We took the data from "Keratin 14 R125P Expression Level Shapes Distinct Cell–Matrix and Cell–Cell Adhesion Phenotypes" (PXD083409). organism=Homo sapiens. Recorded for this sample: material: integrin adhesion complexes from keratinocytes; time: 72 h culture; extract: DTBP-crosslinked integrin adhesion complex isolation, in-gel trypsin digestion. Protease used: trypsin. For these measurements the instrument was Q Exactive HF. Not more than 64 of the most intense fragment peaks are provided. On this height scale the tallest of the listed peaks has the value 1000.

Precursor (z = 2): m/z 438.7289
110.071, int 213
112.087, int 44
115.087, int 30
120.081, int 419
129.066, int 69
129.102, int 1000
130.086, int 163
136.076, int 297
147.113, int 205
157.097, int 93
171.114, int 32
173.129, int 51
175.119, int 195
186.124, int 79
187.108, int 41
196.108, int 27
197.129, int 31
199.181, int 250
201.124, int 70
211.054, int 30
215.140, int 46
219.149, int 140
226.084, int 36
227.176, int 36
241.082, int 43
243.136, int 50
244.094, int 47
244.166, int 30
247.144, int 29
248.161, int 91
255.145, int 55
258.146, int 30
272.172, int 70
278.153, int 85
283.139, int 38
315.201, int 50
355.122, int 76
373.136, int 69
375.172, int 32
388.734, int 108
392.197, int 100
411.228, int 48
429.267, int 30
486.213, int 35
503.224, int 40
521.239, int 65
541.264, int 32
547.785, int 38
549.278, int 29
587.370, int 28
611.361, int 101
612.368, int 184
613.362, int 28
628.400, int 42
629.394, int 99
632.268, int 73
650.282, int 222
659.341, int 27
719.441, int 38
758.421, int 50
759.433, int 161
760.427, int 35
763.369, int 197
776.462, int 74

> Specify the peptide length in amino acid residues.
Length: 7 residues.

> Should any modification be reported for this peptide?
Negative.

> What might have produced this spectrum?
ILEENMK
Est. probability: 0.99

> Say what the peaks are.
- y_1 +K, 147.113
- y_2 +M, 278.153
- y_3 +N, 392.197
- y_4 +E, 521.239
- y_5 +E, 650.282
- y_6 +L, 763.369
- b_2 +IL, 227.176
- y_1-H2O, 129.102
- y_1-NH3, 130.086
- y_3-NH3, 375.172
- y_4-H2O, 503.224
- y_5-H2O, 632.268
- a_2, 199.181
- internal-EEN-H2O, 355.122
- internal-EEN, 373.136

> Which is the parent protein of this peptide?
Protein Wnt-7a (WNT7A, O00755), residues 191 to 197.

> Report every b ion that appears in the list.
b2.

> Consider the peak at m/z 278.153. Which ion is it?
The signal at m/z 278.153 is annotated y_2: the last 2 residues (MK), charge 1+.